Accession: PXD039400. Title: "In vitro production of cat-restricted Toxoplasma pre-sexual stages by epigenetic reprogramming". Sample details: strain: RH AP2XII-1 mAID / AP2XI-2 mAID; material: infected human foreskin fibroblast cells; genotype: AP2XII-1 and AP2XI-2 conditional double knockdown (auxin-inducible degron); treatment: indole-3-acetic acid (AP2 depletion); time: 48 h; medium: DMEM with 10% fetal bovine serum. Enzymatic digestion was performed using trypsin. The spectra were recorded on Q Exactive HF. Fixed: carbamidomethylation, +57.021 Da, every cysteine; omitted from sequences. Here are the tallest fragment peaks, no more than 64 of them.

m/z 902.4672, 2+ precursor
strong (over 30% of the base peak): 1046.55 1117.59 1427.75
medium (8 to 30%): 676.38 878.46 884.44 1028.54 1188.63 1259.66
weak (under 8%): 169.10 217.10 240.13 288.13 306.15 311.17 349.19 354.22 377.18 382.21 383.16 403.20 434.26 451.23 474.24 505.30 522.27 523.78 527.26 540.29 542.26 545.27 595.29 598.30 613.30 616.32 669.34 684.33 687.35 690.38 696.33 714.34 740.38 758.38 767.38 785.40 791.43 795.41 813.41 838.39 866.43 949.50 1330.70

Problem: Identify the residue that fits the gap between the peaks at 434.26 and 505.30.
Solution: The gap is 71.04, which matches alanine (A), residue mass 71.04.

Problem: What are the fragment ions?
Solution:
169.10	AP internal
217.10	b2-H2O
240.13	AAP internal
288.13	b3-H2O
306.15	b3
311.17	AAPA internal
349.19	a4
377.18	b4
382.21	PAAAA internal
434.26	y4
474.24	b5
505.30	y5
523.78	y11^2+
527.26	b6-H2O
542.26	PASTGQ internal
545.27	b6
598.30	b7-H2O
616.32	b7
669.34	b8-H2O
687.35	b8
690.38	y7
740.38	b9-H2O
758.38	b9
791.43	y8
878.46	y9
949.50	y10
1028.54	y11-H2O
1046.55	y11
1117.59	y12
1188.63	y13
1259.66	y14
1330.70	y15
1427.75	y16

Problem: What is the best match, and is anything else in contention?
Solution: FSAAPAAAAPASTGQATVSK (prob. 99%)